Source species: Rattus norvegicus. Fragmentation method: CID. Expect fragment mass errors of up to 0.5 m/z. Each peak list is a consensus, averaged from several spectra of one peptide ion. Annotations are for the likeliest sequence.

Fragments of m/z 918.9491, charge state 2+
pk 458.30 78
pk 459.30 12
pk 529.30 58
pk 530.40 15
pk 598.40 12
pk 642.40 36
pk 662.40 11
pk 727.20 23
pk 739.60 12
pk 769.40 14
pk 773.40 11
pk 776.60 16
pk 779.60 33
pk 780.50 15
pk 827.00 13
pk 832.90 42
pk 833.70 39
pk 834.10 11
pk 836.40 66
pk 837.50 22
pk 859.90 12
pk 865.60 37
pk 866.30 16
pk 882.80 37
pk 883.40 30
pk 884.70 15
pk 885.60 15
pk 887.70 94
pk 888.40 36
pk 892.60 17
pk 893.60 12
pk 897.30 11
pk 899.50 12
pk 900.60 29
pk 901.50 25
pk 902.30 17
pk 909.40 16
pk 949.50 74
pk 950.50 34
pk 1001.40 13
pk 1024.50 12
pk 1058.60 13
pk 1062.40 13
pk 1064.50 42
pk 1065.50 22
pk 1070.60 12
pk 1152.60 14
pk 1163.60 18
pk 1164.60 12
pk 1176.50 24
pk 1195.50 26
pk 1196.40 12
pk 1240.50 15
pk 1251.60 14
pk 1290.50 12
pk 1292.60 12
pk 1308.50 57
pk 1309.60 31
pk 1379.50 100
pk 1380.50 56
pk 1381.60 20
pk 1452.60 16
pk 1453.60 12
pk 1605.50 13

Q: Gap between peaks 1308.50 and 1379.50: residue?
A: Taking the difference yields 71.00, in agreement with alanine (A), residue mass 71.04.

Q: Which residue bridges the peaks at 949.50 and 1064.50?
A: Difference 115.00, in line with aspartate (D) (residue mass 115.03).

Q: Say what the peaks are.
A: 458.30 y4 | 459.30 y4 isotope | 529.30 y5 | 530.40 y5 isotope | 598.40 b11(2+) | 642.40 y6 | 773.40 b7 | 776.60 y14(2+) | 832.90 y15(2+) | 836.40 y8 | 837.50 y8 isotope | 888.40 b8 | 949.50 y9 | 950.50 y9 isotope | 1001.40 b9 | 1058.60 b10 | 1064.50 y10 | 1065.50 y10 isotope | 1163.60 y11 | 1164.60 y11 isotope | 1195.50 b11 | 1196.40 b11 isotope | 1290.50 b12-H2O | 1292.60 y12 | 1308.50 b12 | 1309.60 b12 isotope | 1379.50 b13 | 1380.50 b13 isotope | 1452.60 y13 | 1453.60 y13 isotope

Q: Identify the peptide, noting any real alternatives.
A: GDLVC[Carbamidomethyl]EVDLGHLAPEGR (confidence 99%)

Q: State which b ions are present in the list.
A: b7, b8, b9, b10, b11, b12 and b13.

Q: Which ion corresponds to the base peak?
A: Peak m/z 1379.50 -> b13: the first 13 residues (GDLVCEVDLGHLA), charge 1+.

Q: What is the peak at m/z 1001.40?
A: m/z 1001.40 is assigned as b9, that is, the first 9 residues (GDLVCEVDL), charge 1+.